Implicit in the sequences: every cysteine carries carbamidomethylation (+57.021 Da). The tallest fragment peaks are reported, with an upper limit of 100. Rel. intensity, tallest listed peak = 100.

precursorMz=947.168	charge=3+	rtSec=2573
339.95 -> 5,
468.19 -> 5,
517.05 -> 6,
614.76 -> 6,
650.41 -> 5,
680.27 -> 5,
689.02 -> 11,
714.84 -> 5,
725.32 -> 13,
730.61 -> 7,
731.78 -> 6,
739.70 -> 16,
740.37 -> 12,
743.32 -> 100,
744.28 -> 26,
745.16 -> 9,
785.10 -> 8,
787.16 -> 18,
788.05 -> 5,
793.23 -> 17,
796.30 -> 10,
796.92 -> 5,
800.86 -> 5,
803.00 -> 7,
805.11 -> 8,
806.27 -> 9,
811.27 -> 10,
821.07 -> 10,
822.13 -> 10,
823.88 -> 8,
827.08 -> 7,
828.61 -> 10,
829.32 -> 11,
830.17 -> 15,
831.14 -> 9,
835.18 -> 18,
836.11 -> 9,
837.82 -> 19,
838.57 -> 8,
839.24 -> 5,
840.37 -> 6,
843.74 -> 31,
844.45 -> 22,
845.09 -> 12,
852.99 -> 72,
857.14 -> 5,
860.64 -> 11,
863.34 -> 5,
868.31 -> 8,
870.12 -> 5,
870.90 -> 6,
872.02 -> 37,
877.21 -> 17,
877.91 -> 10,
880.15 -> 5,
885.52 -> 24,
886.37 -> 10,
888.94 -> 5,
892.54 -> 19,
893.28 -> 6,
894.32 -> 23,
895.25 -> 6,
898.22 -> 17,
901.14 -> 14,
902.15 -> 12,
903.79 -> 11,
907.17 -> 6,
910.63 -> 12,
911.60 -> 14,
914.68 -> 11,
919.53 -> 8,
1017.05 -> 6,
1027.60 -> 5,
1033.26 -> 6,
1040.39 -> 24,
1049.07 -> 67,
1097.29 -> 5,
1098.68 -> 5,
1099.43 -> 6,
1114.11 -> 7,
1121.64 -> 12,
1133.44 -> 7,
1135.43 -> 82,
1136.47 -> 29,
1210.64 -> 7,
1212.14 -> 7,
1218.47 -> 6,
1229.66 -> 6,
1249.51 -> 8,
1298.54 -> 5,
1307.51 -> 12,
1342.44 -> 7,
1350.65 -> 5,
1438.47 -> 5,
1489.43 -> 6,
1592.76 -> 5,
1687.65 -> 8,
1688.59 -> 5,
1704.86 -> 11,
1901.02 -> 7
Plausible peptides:
* LIPHNPNAGLSDLM[Oxidation]TNPVPVPE[Methyl]VQEK (prob. 45%)
* LIPHNPNAGLSDLM[Oxidation]TNPVPVPEVQE[Methyl]K (prob. 40%)
Species: Mus musculus
Precursor neutral mass: 2838.482 Da
What each peak is, taking the likeliest candidate: 743.32 y6, 1135.43 y10, 1350.65 y12, 806.27 y14^2, 863.34 y15^2, 907.17 y16^2, 1307.51 y24^2, 872.02 y24^3, 914.68 b9, 1229.66 b12, 796.30 b15^2, 1704.86 b16, 852.99 b16^2, 1901.02 b18, 1049.07 b20^2, 725.32 y6-H2O, 740.37 y13-H2O^2, 840.37 b8-NH3, 787.16 b15-H2O^2, 843.74 b16-H2O^2, 892.54 b17-H2O^2, 1040.39 b20-H2O^2 or b20-NH3^2, 744.28 y6+i, 1136.47 y10+i

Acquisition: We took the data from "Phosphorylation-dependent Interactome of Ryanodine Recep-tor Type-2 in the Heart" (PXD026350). The sample derives from Mus musculus. The sample: material: heart ventricle lysate. Digestion of the proteins employed trypsin. Acquisition: CID on LTQ Orbitrap Discovery. Fragments were measured at unit resolution, so match them within 0.5 m/z.